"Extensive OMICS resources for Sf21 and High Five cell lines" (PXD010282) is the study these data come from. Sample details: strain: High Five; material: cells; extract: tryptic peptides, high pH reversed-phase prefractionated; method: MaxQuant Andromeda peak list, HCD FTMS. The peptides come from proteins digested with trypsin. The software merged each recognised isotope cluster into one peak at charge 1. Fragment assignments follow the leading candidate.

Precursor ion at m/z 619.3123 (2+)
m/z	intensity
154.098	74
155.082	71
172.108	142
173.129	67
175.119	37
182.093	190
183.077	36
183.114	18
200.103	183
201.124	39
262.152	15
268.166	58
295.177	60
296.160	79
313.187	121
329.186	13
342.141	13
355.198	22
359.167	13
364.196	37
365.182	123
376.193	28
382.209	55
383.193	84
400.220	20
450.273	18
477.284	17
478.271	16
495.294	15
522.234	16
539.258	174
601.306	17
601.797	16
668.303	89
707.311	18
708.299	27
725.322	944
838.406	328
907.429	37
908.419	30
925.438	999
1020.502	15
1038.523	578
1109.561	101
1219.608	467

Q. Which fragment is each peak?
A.
175.119,y1
262.152,y2
376.193,y3
539.258,y4
668.303,y5
725.322,y6
838.406,y7
925.438,y8
1038.523,y9
1109.561,y10
200.103,b2
313.187,b3
400.220,b4
359.167,y3-17
522.234,y4-17
707.311,y6-18
708.299,y6-17
907.429,y8-18
908.419,y8-17
182.093,b2-18
183.077,b2-17
295.177,b3-18
296.160,b3-17
382.209,b4-18
383.193,b4-17
495.294,b5-18
172.108,a2
173.129,int(IS-28)
183.114,int(IS-18)
201.124,int(IS)

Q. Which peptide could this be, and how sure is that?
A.
1. QAISLGEYNSR, 99%

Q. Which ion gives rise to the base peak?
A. What appears at m/z 925.438 is y8, namely the last 8 residues (SLGEYNSR), charge 1+.

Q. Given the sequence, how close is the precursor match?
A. Theoretical m/z 619.3122; mass error +0.1 ppm.

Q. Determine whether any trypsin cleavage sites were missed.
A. No, none.